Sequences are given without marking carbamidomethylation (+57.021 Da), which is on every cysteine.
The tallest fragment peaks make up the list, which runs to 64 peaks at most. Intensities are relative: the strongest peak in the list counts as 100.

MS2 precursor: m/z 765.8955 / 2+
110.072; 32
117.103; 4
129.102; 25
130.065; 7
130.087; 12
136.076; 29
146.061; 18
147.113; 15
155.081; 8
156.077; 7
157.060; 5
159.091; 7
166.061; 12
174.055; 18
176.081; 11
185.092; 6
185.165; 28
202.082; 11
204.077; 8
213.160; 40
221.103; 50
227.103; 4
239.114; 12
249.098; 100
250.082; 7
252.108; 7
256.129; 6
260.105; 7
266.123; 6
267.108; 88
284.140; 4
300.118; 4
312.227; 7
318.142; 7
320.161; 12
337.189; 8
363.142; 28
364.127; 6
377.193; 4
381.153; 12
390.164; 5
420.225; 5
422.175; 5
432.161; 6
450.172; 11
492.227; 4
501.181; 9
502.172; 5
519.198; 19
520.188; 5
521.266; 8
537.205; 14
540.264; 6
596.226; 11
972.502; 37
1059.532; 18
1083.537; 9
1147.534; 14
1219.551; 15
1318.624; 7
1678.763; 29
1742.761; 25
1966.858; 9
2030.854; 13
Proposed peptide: IVVCSPGVNLDTEK, fairly high
PTMs: only the fixed ones
Monoisotopic mass: 1529.7759 Da
Error: +0.3 ppm
Cleavages seen: 6 of 13
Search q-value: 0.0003
Protein: Subtilisin-like protease (BRADI_2g51440v3, A0A0Q3N0I0)
Protein's organism: Brachypodium distachyon
Neutral mass: 1529.776 Da
Stretches of unproven order: I1-V2, P6-L10, D11-E13
Ion assignments: 129.102 y_1-H2O | 130.087 y_1-NH3 | 147.113 y_1 | 185.165 a_2 | 213.160 b_2 | 312.227 b_3 | 492.227 y_4 | 521.266 y_10-H2O²⁺ | 972.502 y_9 | 1059.532 y_10 | 1219.551 y_11 | 1318.624 y_12

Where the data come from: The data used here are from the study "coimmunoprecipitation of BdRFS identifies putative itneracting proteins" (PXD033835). Species of origin: Brachypodium distachyon. The sample: material: leaf; health: healthy; extract: co-immunoprecipitation eluate, in-gel trypsin digest. Digest: trypsin. MS used: Q Exactive HF. These are deconvoluted peaks, so an ion of higher charge, the precursor included, can appear at its 1+ m/z.